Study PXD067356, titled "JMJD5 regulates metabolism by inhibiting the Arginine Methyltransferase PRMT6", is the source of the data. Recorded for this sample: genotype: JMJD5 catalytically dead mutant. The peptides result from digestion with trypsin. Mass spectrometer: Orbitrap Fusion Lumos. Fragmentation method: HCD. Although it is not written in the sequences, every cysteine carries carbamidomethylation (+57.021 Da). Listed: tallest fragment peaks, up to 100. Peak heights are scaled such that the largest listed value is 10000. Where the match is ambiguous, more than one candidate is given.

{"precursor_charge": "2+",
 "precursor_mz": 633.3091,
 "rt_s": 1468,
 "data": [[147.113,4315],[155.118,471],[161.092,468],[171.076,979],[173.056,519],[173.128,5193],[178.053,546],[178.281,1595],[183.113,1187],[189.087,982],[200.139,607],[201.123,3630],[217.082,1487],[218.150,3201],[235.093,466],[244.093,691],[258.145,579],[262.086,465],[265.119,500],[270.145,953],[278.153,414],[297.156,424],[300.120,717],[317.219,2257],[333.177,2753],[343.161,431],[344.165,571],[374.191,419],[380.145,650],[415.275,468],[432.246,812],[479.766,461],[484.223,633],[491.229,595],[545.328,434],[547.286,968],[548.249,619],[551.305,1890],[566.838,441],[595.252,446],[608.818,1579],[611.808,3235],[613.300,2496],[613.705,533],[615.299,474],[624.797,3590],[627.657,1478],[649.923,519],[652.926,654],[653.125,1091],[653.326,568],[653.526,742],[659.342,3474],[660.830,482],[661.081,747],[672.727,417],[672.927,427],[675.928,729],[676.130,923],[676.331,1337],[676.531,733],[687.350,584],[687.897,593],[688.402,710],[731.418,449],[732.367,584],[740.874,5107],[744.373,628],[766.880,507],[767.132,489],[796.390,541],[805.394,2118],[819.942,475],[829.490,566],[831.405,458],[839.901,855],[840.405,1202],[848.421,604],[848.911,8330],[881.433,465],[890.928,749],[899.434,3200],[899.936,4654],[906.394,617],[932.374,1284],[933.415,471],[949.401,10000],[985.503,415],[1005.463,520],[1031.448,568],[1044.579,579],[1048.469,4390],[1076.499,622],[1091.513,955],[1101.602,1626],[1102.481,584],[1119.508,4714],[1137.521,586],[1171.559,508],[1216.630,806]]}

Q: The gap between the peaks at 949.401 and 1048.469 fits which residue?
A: The observed gap, 99.068, agrees with the residue mass of valine (V), 99.068.

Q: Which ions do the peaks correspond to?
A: [(147.113, "y1+ +K"), (218.150, "y2+ +A"), (317.219, "y3+ +V"), (432.246, "y4+ +D"), (547.286, "y9++"), (173.056, "b1+ +(carb)-E"), (949.401, "b7+"), (1048.469, "b8+ +V"), (1119.508, "b9+ +A"), (200.139, "y2-H2O+"), (201.123, "y2-NH3+"), (258.145, "y5-H2O++"), (932.374, "b7-NH3+"), (1031.448, "b8-NH3+"), (1102.481, "b9-NH3+"), (1091.513, "a9+"), (624.797, "precursor-NH3++")]

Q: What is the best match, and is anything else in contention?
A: (carb)-EQFRETDVAK
Certainty: probable, 85%
Next best: -